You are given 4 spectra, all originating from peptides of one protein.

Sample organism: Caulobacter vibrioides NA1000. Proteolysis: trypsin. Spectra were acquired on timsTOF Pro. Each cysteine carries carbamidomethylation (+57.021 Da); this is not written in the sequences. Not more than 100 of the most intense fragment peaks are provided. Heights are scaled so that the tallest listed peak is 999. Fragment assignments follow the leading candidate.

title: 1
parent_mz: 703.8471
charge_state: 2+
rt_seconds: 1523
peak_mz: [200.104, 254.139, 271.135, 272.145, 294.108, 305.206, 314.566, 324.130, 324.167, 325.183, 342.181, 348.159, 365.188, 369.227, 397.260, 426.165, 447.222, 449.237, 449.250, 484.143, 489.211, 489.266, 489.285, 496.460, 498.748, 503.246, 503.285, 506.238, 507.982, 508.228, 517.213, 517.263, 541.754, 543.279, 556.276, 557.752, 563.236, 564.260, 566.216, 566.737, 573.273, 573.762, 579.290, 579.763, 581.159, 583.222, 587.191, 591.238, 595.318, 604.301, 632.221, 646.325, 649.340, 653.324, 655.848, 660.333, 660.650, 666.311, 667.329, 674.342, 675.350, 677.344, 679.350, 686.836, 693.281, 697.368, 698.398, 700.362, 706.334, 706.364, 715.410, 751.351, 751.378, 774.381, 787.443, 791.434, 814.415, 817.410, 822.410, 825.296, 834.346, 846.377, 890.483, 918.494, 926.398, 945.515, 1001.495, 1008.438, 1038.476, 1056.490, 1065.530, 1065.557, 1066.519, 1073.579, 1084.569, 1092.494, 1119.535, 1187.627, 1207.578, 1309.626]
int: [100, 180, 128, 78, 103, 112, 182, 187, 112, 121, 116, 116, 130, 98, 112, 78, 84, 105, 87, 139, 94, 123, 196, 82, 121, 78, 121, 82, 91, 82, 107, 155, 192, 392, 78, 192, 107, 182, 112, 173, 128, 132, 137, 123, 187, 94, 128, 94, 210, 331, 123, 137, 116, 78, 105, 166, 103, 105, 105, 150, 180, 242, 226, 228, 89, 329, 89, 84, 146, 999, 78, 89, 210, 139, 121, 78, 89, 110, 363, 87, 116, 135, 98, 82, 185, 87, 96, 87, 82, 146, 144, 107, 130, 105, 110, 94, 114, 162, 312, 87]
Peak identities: 449.237 (y5), 564.260 (y6 +D), 677.344 (y7 +I), 918.494 (y9 +QL), 1065.530 (y10 +M[+15.9949]), 1207.578 (y12 +AA), 604.301 (y12^2+), 200.104 (b2 +AQ), 271.135 (b3 +A), 342.181 (b4 +A), 489.211 (b5 +M[+15.9949]), 660.333 (y7-NH3), 1119.535 (y11-NH3), 324.167 (b4-H2O)
Top candidate: AQAAM[+15.9949]QLIDSGSAK
Reliability: 99%

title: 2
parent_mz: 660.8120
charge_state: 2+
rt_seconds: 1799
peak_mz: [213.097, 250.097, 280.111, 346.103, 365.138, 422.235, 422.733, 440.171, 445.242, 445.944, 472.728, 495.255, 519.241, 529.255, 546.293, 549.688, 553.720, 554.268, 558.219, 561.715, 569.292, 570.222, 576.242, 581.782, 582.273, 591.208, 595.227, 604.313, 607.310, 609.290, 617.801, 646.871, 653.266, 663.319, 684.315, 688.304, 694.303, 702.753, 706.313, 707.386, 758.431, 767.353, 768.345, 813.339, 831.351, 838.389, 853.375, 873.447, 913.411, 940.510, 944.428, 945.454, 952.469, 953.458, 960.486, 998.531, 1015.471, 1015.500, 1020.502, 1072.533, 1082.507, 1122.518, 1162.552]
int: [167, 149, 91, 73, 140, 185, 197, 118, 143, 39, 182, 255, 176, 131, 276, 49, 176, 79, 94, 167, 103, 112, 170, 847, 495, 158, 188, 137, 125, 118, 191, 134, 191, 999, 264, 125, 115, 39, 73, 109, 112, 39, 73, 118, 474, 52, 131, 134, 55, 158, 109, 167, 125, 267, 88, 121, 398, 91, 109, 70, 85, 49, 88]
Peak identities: 569.292 (y5), 684.315 (y6 +D), 831.351 (y7 +M[+15.9949]), 944.428 (y8 +L), 472.728 (y8^2+), 1015.471 (y9 +A), 1162.552 (y10 +F), 581.782 (y10^2+), 853.375 (b8), 767.353 (y7-CH4SO), 813.339 (y7-H2O)
Top candidate: SAFALM[+15.9949]DTASYK
Reliability: 99%

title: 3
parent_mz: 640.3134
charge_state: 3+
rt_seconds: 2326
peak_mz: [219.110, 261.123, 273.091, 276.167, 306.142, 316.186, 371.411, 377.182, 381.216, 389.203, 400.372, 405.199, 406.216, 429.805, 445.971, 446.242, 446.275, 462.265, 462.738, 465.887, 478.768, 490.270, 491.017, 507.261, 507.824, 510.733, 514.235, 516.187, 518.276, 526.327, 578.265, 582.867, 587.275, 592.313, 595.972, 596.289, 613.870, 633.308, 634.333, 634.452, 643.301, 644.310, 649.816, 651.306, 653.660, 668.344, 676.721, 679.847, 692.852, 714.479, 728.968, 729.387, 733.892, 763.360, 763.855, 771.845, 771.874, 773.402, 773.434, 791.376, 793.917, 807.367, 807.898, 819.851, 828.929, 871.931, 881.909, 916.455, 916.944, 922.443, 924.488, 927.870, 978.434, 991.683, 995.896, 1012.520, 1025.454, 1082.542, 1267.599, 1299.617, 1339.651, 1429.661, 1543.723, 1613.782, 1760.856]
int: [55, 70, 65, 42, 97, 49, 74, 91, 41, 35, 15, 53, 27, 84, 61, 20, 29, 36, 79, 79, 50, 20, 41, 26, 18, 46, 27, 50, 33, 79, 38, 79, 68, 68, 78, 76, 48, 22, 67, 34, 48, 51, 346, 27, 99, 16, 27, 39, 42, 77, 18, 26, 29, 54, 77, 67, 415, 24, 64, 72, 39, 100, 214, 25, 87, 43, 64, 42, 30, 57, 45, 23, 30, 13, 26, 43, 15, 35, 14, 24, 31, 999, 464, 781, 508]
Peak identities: 276.167 (y2 +TR), 633.308 (y5 +DIE), 381.216 (y6^2+ +K), 924.488 (y7 +Y), 462.738 (y7^2+), 1082.542 (y9 +AS), 592.313 (y10^2+ +T), 649.816 (y11^2+ +D), 1429.661 (y12 +M), 771.874 (y13^2+ +L), 1613.782 (y14 +A), 1760.856 (y15 +F), 916.455 (y16^2+ +A), 306.142 (b3 +SAF), 377.182 (b4 +A), 490.270 (b5 +L), 763.360 (y13-NH3^2+), 871.931 (y15-H2O^2+)
Top candidate: SAFALMDTASYKDIETR
Reliability: 99%

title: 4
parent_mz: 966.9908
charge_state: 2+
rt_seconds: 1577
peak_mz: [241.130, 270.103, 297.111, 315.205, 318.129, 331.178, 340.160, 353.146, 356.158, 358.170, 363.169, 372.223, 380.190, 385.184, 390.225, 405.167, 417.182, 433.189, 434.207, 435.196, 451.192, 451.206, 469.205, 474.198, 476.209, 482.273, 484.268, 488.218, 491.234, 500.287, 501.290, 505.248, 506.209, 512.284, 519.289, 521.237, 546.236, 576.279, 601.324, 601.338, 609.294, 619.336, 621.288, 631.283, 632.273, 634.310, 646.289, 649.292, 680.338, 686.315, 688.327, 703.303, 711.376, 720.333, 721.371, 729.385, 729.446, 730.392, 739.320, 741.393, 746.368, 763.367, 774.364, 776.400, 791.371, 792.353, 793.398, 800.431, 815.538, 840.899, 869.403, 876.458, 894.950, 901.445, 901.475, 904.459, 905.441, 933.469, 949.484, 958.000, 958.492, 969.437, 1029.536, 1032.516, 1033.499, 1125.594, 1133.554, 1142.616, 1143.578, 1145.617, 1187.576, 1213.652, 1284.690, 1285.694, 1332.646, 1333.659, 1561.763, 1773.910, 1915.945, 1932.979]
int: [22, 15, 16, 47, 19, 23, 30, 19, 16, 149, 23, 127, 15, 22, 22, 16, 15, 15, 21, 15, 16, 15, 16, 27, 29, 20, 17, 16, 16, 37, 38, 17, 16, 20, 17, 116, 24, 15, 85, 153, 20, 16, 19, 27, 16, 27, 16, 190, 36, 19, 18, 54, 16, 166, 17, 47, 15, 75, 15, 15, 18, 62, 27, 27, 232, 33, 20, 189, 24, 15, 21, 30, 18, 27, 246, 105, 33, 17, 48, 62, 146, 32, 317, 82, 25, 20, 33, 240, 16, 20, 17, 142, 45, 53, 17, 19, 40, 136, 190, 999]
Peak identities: 315.205 (y3 +PAK), 372.223 (y4 +G), 500.287 (y5 +Q), 601.324 (y6 +T), 729.385 (y7 +Q), 800.431 (y8 +A), 901.475 (y9 +T), 1029.536 (y10 +Q), 1142.616 (y11 +L), 1213.652 (y12 +A), 1284.690 (y13 +A), 358.170 (b4), 521.237 (b5 +Y), 649.292 (b6 +Q), 720.333 (b7 +A), 791.371 (b8 +A), 904.459 (b9 +L), 1032.516 (b10 +Q), 1133.554 (b11 +T), 1332.646 (b13 +AQ), 1561.763 (b15 +TQ), 711.376 (y7-H2O), 1125.594 (y11-NH3), 270.103 (b3-NH3), 340.160 (b4-H2O), 631.283 (b6-H2O), 632.273 (b6-NH3), 703.303 (b7-NH3), 1187.576 (b12-NH3), 876.458 (a9), 958.000 (prec-H2O^2+), 958.492 (prec-NH3^2+), 1932.979 (prec), 363.169 (int. QAY), 434.207 (int. AYQA), 1285.694 (y13 M+1), 1333.659 (b13 M+1)
Top candidate: ASQAYQAALQTAQTQGPAK
Reliability: 99%

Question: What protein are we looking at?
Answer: Conserved hypothetical membrane protein (CCNA_01724, A0A0H3C8N5).

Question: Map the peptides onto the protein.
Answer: ASQAYQAALQTAQTQGPAK (56-74), SAFALMDTASYK (135-146), SAFALMDTASYKDIETR (135-151), AQAAMQLIDSGSAK (206-219).

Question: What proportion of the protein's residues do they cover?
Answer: Coverage: 50 of 250 residues, 20%.